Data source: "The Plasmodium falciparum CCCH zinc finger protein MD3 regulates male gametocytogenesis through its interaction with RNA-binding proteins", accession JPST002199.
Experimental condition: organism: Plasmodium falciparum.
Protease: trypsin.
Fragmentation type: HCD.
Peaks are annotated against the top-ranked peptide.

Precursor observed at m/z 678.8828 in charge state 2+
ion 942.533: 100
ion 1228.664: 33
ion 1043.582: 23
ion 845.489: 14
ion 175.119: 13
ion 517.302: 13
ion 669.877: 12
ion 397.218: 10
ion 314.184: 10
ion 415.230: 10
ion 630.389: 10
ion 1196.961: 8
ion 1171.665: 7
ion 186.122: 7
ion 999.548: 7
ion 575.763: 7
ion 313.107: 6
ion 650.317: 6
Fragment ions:
y1 175.119
y5 517.302
y6 630.389
y8 845.489
y9 942.533
y10 1043.582
y11 1171.665
y12 1228.664
b2 186.122
b3 314.184
b4 415.230
b4-18 397.218
parent-18^2 669.877
What it could be:
1. KGQTPSQIGATLR, near certain, 99%
Modified residues: none
Molecular formula: C57H101N19O19
Theoretical neutral mass: 1355.7521 Da
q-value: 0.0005
Precursor neutral mass: 1355.751 Da
Residues the ladder does not order: S6-Q7, G9-L12